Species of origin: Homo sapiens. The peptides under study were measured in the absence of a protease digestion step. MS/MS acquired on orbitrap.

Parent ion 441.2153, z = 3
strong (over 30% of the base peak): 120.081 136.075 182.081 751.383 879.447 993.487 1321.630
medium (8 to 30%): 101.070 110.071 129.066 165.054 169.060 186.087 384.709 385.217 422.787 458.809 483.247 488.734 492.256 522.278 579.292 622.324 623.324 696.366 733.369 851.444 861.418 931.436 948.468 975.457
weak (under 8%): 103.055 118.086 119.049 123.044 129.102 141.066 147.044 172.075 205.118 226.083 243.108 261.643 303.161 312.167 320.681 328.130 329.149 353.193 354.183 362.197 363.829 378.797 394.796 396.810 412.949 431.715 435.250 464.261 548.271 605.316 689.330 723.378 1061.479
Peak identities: 101.070 Imm-Q, 110.071 Imm-H, 120.081 Imm-F, 136.075 Imm-Y, 182.081 y1, 243.108 internal QN, 261.643 b4 2+, 303.161 b5-H2O 2+, 312.167 b5 2+, 329.149 y2, 385.217 b3, 431.715 b7-NH3 2+, 488.734 b8-NH3 2+, 522.278 b4, 605.316 b5-H2O, 623.324 b5, 733.369 b6-H2O, 751.383 b6, 851.444 a7, 879.447 b7, 993.487 b8, 1321.630 prec
Likeliest peptide: RLDHTQQNFY (confident, 99%)
Mass error: +2.2 ppm
Backbone bonds with an ion: 7 of 9
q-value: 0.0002
Protein's organism: Homo sapiens
Precursor neutral mass: 1320.624 Da
Order taken from the database: R1-D3